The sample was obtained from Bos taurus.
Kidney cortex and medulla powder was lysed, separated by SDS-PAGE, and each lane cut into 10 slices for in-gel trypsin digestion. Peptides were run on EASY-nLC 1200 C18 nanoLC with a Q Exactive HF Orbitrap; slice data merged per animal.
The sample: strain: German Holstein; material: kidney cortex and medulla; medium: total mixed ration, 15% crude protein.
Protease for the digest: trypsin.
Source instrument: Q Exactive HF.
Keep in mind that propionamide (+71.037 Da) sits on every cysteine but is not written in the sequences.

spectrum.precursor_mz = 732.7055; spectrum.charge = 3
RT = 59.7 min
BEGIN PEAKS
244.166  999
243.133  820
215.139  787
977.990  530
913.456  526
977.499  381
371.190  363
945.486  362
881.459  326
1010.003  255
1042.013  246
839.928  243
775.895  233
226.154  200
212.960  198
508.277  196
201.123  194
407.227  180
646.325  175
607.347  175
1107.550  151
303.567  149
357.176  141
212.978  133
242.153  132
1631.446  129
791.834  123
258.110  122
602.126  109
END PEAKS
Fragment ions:
* 201.12 = int(VT)
* 215.14 = a2
* 226.15 = y2-H2O
* 243.13 = b2
* 244.17 = y2
* 258.11 = int(EQ)
* 371.19 = b3
* 407.23 = y3
* 508.28 = y4
* 607.35 = y5
* 646.33 = b5
* 775.90 = y13++
* 839.93 = y14++
* 881.46 = y15-CH4SO++
* 913.46 = y15++
* 945.49 = y16-CH4SO++
* 977.50 = y16++
* 1042.01 = y17++
Top hit: IEQFQSRPDDIM[Oxidation]IVTYPK (prob. 99%)
Modified residues: oxidation on M12
Error: +0.6 ppm
Share of listed intensity explained: 76%
Cleavages seen: 9 of 17
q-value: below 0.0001
Residues whose order the peaks leave open: S6-I13, P17-K18